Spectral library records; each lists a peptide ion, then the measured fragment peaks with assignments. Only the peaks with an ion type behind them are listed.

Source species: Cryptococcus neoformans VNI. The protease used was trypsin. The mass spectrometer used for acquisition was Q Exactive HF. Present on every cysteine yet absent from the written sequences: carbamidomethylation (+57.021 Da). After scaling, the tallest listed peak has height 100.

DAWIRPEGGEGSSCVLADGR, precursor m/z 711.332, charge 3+
60.045	7	imm(S)
70.066	12	imm(P)
72.081	43	imm(V)
86.097	48	imm(L/I)
102.055	4	imm(E)
133.043	14	imm(C(cam))
145.061	6	internal-GS
159.076	38	a2
159.092	98	imm(W)
175.119	8	y1
185.165	6	internal-VL-CO
187.071	29	b2
213.160	6	internal-VL
227.103	3	internal-PE
232.112	6	internal-CV-CO
232.140	60	y2
244.092	7	internal-EGG
248.070	9	internal-SC
260.106	4	internal-CV
272.175	19	internal-WI-CO
300.171	29	internal-WI
347.139	4	internal-SCV
347.167	31	y3
371.209	4	internal-AWI
373.151	49	b3
395.697	6	y7++
418.204	78	y4
486.234	10	b4
531.288	100	y5
556.262	4	b10++
584.771	4	b11++
630.356	35	y6
642.336	24	b5
745.825	4	y15++
790.392	10	y7
877.424	6	y8
Reliability: 99%

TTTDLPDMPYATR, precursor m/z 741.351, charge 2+
70.066	15	imm(P)
74.061	23	a1
86.097	49	imm(L/I)
136.076	6	imm(Y)
175.108	33	a2
175.119	9	y1
183.150	7	internal-LP-CO
185.092	23	b2-H2O
203.103	66	b2
211.144	6	internal-LP
217.082	12	internal-TD
229.118	4	internal-DL
276.166	10	y2
286.139	26	b3-H2O
300.119	5	internal-TTD-H2O
312.155	10	internal-TDL-H2O
318.130	16	internal-TTD
330.165	28	internal-TDL
347.203	5	y3
401.167	27	b4-H2O
419.177	100	b4
431.215	13	internal-TTDL
475.723	17	y8++
504.266	40	a5
514.251	58	b5-H2O
532.261	48	b5
607.319	39	y5
738.360	18	y6
853.383	4	y7
950.438	33	y8
Reliability: 99%

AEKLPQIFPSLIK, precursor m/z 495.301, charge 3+
70.066	20	imm(P)
84.045	5	imm(E-H2O)
84.081	4	imm(K-NH3)
86.097	100	imm(L/I)
101.071	4	imm(Q)
102.055	4	imm(E)
120.081	44	imm(F)
129.102	12	y1-H2O
130.086	3	y1-NH3
147.113	8	y1
173.092	9	a2
183.149	3	internal-LP-CO
201.087	7	b2
211.144	7	internal-LP
226.118	3	internal-PQ
260.196	3	y2
261.159	2	b5-H2O++
270.181	2	y5-H2O++
298.176	7	internal-PSL
334.191	6	b6++
339.202	3	internal-LPQ
352.720	3	y6++
355.270	3	y3-H2O
371.229	2	internal-EKL
411.260	4	internal-PSLI
424.256	2	b4-H2O
442.265	7	b4
460.313	2	y4
467.297	2	internal-KLPQ
557.365	33	y5
667.377	9	b6
704.433	9	y6
780.458	4	b7
817.519	2	y7
Reliability: 99%

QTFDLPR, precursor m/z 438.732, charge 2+
70.066	12	imm(P)
74.061	6	imm(T)
84.045	10	imm(Q-NH3)
86.097	43	imm(L/I)
88.040	8	imm(D)
101.071	13	a1
120.081	100	imm(F)
158.092	7	y1-NH3
175.119	14	y1
202.118	8	a2
212.103	13	b2-H2O
213.087	8	b2-NH3
230.113	8	b2
255.144	4	y2-NH3
263.102	12	internal-FD
272.171	50	y2
324.179	7	y5++
385.255	43	y3
429.726	54	prec-H2O++
474.197	9	b4-H2O
475.180	13	b4-NH3
482.271	3	y4-H2O
500.282	35	y4
647.350	27	y5
748.398	4	y6
Reliability: 99%